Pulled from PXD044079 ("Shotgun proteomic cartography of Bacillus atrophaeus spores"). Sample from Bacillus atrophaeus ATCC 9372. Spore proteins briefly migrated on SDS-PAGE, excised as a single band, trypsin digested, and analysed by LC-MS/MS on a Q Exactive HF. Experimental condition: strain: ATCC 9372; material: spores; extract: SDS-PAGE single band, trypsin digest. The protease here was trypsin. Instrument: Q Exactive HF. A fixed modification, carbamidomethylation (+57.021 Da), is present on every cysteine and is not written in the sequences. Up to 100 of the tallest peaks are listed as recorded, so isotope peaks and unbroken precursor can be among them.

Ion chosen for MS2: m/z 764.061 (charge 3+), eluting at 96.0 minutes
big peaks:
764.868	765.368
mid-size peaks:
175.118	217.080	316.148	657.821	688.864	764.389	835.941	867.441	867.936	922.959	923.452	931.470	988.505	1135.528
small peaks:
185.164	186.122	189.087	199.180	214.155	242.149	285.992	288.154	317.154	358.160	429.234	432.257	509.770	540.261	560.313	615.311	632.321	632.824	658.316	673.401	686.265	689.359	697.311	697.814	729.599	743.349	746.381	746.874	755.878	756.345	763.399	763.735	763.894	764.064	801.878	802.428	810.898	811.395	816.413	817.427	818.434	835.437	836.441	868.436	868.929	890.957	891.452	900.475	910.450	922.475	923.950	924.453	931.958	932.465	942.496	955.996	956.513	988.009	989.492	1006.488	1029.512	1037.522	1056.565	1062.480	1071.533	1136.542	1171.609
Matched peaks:
175.12 → y1 +R
432.26 → y4 +GTV
560.31 → y5 +Q
673.40 → y6 +L
802.43 → y7 +E
1006.49 → y9 +GM(+15.99)
1135.53 → y10 +E
632.32 → y11^2+ +K
688.86 → y12^2+ +L
746.38 → y13^2+ +D
810.90 → y14^2+ +E
867.44 → y15^2+ +L
931.47 → y16^2+ +Q
988.01 → y17^2+ +L
217.08 → b2 +TD
316.15 → b3 +V
429.23 → b4 +L
942.50 → y9-CH4SO
801.88 → y14-H2O^2+
835.44 → y15-CH4SO^2+
922.48 → y16-H2O^2+
922.96 → y16-NH3^2+
540.26 → b5-NH3
189.09 → a2
288.15 → a3
214.16 → internal LQ-CO
242.15 → internal LQ
358.16 → internal LED
317.15 → b3 13C
632.82 → y11^2+ 13C
689.36 → y12^2+ 13C
811.40 → y14^2+ 13C
835.94 → y15-CH4SO^2+ 13C
836.44 → y15-CH4SO^2+ 13C2
867.94 → y15^2+ 13C
868.44 → y15^2+ 13C2
988.51 → y17^2+ 13C
Peptide call: TDVLQLEDLKEGM(+15.99)ELQGTVR
Conf.: very high, 99%
Calculated mass: 2289.1522 Da
Intensity explained: 44%
Bonds covered: 15 of 19
Protein match: RNA helicase (BATR1942_21115, A0ABM5M4F1)
Location: 638-657
Taxon: Bacillus atrophaeus
Measured neutral mass: 2289.161 Da